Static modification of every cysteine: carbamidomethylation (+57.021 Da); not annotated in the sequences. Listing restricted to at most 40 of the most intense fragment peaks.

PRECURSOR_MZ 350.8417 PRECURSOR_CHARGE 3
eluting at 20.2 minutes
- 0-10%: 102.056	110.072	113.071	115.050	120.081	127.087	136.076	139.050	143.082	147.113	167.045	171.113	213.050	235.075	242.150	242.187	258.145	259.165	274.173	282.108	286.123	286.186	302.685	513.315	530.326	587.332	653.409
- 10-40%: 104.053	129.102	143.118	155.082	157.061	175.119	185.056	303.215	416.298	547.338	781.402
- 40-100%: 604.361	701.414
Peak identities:
175.119: y1
303.215: y2
416.298: y3
547.338: y4
274.173: y4^2
604.361: y5
302.685: y5^2
701.414: y6
235.075: b2
286.186: y2-17
587.332: y5-17
127.087: internal PG-28
155.082: internal PG
242.187: internal IK
286.123: internal PGM
104.053: immonium M
Possible peptides:
* M[+15.9949]SDPGMIKR (confidence 99%)
Mods: oxidation on M1 | Elemental formula: C42H75N13O14S2 | Calculated mass: 1049.4998 Da | Precursor error: +3.3 ppm | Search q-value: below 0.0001 | Precursor neutral mass: 1049.503 Da | Order taken from the database: M1-S2

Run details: Experimental condition: material: cell pellet. For digestion, trypsin was used. The instrument in this experiment was Q Exactive.